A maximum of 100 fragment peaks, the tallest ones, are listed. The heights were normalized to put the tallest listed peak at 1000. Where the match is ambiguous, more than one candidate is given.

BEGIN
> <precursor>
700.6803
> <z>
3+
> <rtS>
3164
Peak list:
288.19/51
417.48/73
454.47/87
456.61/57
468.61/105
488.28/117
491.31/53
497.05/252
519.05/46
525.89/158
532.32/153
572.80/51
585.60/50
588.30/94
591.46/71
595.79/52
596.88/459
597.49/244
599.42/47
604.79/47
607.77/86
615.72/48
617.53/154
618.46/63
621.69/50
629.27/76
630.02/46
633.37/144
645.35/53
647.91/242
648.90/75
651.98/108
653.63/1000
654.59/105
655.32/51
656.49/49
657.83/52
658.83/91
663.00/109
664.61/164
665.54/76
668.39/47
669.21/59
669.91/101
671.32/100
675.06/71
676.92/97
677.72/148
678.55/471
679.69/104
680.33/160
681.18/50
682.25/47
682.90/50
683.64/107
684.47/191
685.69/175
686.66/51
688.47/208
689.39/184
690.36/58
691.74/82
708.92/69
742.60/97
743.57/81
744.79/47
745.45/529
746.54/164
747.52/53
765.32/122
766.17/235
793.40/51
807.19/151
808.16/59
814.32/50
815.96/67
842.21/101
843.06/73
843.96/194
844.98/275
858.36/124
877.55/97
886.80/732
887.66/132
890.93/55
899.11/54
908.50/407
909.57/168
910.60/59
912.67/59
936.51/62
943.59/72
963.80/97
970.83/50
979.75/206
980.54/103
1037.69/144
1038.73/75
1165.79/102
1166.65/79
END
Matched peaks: y4 (488.28), y5 +E (617.53), y6 +A (688.47), y7 +G (745.45), y8 +Y (908.50), y9 +E (1037.69), y12^2 +HGA (651.98), y13^2 +G (680.33), y14^2 +G (708.92), y15^2 +I (765.32), y17^2 +GK(+57.02) (886.80), y18^2 +W (979.75), y18^3 (653.63), b6 (684.47), b9^2 +GGH (468.61), b10^2 +G (497.05), b11^2 +A (532.32), b12^2 +E (596.88), b13^2 +Y (678.55), b15^2 +GA (742.60), b16^2 +E (807.19), b18^2 +AL (899.11), b19^2 +E (963.80), y5-H2O (599.42), y5 M+1 (618.46), y7 M+1 (746.54), y8 M+1 (909.57), y9 M+1 (1038.73)
Leading candidate: AAWGK(+57.02)IGGHGAEYGAEALER
Probability: 0.65
Other contenders: (+57.02)-AAWGKIGGHGAEYGAEALER (prob. 0.05); other (prob. 0.30)
The site of the modification is ambiguous.

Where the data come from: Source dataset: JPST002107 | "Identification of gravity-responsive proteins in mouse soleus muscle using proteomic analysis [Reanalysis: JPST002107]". Origin (species): Mus musculus. Proteomic study of mouse soleus muscle under altered gravity (spaceflight, hypergravity and hindlimb unloading) to find gravity-responsive proteins linked to muscle and bone loss. Muscles from male C57BL/6J mice were analysed against matched controls, and soluble and insoluble protein fractions appear to have been measured separately. The sample: strain: C57BL/6J; material: soleus muscle; treatment: hypergravity. Proteins were cut into peptides with trypsin. These spectra were measured on LTQ Orbitrap Elite. Low-resolution MS/MS; allow 0.5 m/z on fragment masses.